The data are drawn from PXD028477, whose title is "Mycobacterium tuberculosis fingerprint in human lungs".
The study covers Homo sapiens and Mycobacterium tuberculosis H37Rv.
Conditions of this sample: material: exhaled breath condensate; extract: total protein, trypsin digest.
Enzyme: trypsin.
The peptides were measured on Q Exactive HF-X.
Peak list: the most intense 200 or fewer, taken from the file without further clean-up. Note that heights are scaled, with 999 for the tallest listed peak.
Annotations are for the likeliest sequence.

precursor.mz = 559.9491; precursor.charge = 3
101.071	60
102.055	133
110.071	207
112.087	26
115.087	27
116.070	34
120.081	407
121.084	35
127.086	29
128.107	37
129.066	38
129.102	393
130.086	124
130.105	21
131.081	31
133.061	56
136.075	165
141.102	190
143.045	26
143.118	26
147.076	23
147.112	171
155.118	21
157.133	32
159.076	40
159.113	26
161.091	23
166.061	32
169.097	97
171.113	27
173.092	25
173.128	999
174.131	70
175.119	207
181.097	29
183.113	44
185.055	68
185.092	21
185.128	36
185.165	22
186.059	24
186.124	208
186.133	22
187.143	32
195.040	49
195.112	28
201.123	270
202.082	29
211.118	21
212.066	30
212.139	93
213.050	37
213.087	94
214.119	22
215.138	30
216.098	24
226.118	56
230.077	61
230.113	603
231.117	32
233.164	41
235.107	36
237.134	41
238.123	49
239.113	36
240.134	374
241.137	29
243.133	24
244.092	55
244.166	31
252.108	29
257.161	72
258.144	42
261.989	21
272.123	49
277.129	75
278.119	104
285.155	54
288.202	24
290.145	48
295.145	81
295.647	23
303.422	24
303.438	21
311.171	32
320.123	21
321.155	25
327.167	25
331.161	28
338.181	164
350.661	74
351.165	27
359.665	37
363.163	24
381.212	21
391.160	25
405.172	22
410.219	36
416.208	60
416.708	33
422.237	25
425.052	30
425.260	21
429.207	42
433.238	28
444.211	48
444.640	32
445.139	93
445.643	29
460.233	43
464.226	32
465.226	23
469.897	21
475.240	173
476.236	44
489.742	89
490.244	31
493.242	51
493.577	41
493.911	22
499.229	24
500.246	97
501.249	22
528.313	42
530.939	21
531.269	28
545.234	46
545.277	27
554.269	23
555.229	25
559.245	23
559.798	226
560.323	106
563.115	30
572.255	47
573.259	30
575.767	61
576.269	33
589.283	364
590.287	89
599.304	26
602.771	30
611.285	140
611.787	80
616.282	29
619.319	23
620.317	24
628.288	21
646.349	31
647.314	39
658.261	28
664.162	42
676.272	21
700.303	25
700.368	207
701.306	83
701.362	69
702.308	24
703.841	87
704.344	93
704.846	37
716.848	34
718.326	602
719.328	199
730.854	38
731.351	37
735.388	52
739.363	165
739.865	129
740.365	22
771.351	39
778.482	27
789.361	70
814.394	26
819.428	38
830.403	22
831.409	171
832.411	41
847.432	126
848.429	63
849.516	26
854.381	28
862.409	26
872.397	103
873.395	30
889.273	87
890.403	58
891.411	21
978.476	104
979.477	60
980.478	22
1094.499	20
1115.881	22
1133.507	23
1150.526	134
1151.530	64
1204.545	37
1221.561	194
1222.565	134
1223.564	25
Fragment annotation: 175.119 -> y1+ +R | 338.181 -> y2+ +Y | 475.240 -> y3+ +H | 238.123 -> y3++ | 589.283 -> y4+ +N | 295.145 -> y4++ | 718.326 -> y5+ +E | 359.665 -> y5++ | 831.409 -> y6+ +L | 416.208 -> y6++ | 978.476 -> y7+ +F | 489.742 -> y7++ | 1150.526 -> y9+ +GD | 575.767 -> y9++ | 1221.561 -> y10+ +A | 611.285 -> y10++ | 703.841 -> y11++ +K[Carbamidomethyl] | 739.363 -> y12++ +A | 493.242 -> y12+++ | 530.939 -> y13+++ +I | 201.123 -> b2+ +SI | 528.313 -> b5+ +AK[Carbamidomethyl]A | 700.368 -> b7+ +GD | 847.432 -> b8+ +F | 545.277 -> b10++ +LE | 321.155 -> y2-NH3+ | 572.255 -> y4-NH3+ | 350.661 -> y5-H2O++ | 1133.507 -> y9-NH3+ | 1204.545 -> y10-NH3+ | 602.771 -> y10-NH3++ | 730.854 -> y12-NH3++ | 183.113 -> b2-H2O+ | 830.403 -> b8-NH3+ | 173.128 -> a2+ | 244.166 -> a3+ | 554.269 -> prec-NH3+++ | 101.071 -> internal AG-CO | 129.066 -> internal AG | 157.133 -> internal IA-CO | 185.128 -> internal IA | 215.138 -> internal LE-CO | 216.098 -> internal EN-CO | 243.133 -> internal LE | 244.092 -> internal EN | 252.108 -> internal NH | 257.161 -> internal AK[Carbamidomethyl] | 320.123 -> internal GDF | 391.160 -> internal AGDF | 429.207 -> internal K[Carbamidomethyl]AGD | 102.055 -> E immonium | 110.071 -> H immonium | 112.087 -> R-NH3 immonium | 120.081 -> F immonium | 136.075 -> Y immonium | 121.084 -> F immonium M+1 | 174.131 -> a2+ M+1 | 295.647 -> y4++ M+1 | 351.165 -> y5-H2O++ M+1 | 416.708 -> y6++ M+1 | 490.244 -> y7++ M+1 | 493.577 -> y12+++ M+1 | 493.911 -> y12+++ M+2 | 531.269 -> y13+++ M+1 | 573.259 -> y4-NH3+ M+1 | 576.269 -> y9++ M+1 | 590.287 -> y4+ M+1 | 611.787 -> y10++ M+1 | 704.344 -> y11++ M+1 | 704.846 -> y11++ M+2 | 719.328 -> y5+ M+1 | 731.351 -> y12-NH3++ M+1 | 739.865 -> y12++ M+1 | 740.365 -> y12++ M+2 | 832.411 -> y6+ M+1 | 848.429 -> b8+ M+1 | 979.477 -> y7+ M+1 | 980.478 -> y7+ M+2 | 1151.530 -> y9+ M+1 | 1222.565 -> y10+ M+1 | 1223.564 -> y10+ M+2
Call: SIAK[Carbamidomethyl]AGDFLENHYR
Conf.: 90%
Other contenders: none found
Modifications: carbamidomethylation on K4; Calculated mass: 1676.8271 Da; Protein match: Complement C3 (C3, Q2UVX4)